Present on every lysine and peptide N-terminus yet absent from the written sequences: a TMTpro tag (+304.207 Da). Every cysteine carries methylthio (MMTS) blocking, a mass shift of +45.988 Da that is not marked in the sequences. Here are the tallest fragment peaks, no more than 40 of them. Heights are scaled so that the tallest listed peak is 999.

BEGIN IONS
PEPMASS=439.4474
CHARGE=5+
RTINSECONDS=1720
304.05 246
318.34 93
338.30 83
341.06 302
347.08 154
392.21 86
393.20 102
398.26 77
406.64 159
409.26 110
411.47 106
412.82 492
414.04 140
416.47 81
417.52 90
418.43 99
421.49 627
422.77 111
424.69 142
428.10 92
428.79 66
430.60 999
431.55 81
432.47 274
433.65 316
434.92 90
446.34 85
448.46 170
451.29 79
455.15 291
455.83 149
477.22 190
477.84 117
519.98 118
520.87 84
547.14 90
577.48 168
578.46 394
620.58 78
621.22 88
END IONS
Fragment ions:
- 392.21: b1
- 412.82: b2^2+
- 451.29: y1
- 519.98: y6^2+
- 577.48: y7^2+
- 578.46: b5^2+
Call: SKESDEPHHSK [confident, 99%]
Theoretical neutral mass: 2192.2007 Da
Error: -0.1 ppm
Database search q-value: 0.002
Source protein: Coiled-coil domain-containing protein 50 (CCDC50, Q8IVM0)
Position in protein: 249-259
Species: Homo sapiens

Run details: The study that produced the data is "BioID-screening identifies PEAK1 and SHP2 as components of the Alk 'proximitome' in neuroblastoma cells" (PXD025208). Biological source: Homo sapiens. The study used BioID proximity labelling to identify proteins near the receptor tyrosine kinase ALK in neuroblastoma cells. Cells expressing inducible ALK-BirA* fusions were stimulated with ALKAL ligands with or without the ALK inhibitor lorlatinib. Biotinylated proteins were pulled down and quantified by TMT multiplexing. Experimental condition: strain: neuroblastoma cell line expressing inducible ALK-BirA*; material: cells; extract: streptavidin pull-down of biotinylated proteins. The digestion used trypsin. The instrument in this experiment was Orbitrap Fusion Lumos; ions were fragmented by CID. Fragment tolerance: 0.5 m/z.